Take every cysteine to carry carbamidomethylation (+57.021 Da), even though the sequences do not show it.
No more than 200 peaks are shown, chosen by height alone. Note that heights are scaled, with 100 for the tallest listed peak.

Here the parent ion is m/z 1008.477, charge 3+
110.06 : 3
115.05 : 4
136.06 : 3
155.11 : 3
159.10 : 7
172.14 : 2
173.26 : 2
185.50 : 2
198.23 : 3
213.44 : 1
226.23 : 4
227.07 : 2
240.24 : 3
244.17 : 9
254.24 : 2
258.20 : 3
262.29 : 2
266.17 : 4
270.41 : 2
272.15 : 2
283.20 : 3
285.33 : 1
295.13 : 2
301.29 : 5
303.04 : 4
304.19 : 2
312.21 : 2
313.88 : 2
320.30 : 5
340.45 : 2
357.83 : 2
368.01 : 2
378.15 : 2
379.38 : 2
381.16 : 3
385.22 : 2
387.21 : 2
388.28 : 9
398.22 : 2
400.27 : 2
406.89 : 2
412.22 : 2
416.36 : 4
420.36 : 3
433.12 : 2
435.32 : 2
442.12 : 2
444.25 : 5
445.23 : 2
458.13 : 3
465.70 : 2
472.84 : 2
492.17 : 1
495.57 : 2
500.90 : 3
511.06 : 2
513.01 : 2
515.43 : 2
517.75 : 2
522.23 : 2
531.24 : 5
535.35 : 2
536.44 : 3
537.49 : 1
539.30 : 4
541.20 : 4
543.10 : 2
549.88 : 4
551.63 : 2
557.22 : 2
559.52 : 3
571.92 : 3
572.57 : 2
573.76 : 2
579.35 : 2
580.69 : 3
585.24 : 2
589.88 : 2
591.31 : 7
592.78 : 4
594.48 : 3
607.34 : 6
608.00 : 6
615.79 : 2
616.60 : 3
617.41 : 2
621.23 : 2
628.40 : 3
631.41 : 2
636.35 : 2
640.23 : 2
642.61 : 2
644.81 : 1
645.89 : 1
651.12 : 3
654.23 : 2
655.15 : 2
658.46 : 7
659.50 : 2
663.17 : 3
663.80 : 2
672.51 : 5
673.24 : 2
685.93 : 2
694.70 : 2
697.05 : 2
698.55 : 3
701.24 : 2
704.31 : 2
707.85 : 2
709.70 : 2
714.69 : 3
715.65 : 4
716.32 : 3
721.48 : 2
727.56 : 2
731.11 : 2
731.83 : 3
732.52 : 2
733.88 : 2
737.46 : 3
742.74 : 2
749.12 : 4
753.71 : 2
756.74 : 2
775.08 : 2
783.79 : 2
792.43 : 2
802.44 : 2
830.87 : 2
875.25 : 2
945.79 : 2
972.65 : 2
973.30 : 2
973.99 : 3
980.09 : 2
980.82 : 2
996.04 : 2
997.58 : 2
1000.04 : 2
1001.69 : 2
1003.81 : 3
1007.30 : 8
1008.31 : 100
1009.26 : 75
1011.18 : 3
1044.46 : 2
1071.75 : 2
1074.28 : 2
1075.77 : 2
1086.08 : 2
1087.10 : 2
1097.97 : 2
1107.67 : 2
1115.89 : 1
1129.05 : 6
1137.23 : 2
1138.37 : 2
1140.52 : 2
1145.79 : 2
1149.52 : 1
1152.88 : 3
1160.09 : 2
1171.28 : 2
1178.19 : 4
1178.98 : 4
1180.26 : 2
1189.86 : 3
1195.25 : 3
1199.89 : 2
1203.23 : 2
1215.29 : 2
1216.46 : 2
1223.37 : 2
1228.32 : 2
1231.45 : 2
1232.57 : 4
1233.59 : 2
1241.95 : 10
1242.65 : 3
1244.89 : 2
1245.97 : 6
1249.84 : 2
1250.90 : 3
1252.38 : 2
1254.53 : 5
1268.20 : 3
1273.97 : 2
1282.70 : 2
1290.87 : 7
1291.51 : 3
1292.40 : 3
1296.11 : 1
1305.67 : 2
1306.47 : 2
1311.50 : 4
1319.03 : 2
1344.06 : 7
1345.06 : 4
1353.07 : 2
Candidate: YRLPSNVDQSALSCSLSADGMLTFSGPK with a sodium ion in place of a proton (+21.982 Da); the site is not settled
Chance of being right: 0.90
Protein: Alpha-crystallin A chain (Cryaa, P24622)
Location: 141-168
Measured neutral mass: 3022.409 Da
Annotated peaks: y2 at 244.17; y4 at 388.28; b2 at 320.30; y3 at 301.29; y2-H2O at 226.23; y12 at 1232.57; y12 M+1 at 1233.59; y5 at 535.35; y6 at 636.35

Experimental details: The biological material was derived from Mus musculus. The study profiles the retinal proteome of three inherited retinal degeneration mouse models (rd10, RhoP23H/WT and Rpe65 knockout) against age- and sex-matched wild-type mice to find shared disease pathways and drug targets in retinitis pigmentosa. Cohorts were raised at two institutions and measured in three facilities with data-dependent or data-independent acquisition. The runs here are P23H heterozygous retinas from one data-dependent acquisition cohort. Sample conditions: material: retina; genotype: RhoP23H/WT heterozygous; health: retinitis pigmentosa model (autosomal dominant). Digested with trypsin. MS/MS on Orbitrap Fusion Lumos, fragmentation by HCD. Low-resolution MS/MS; allow 0.5 m/z on fragment masses.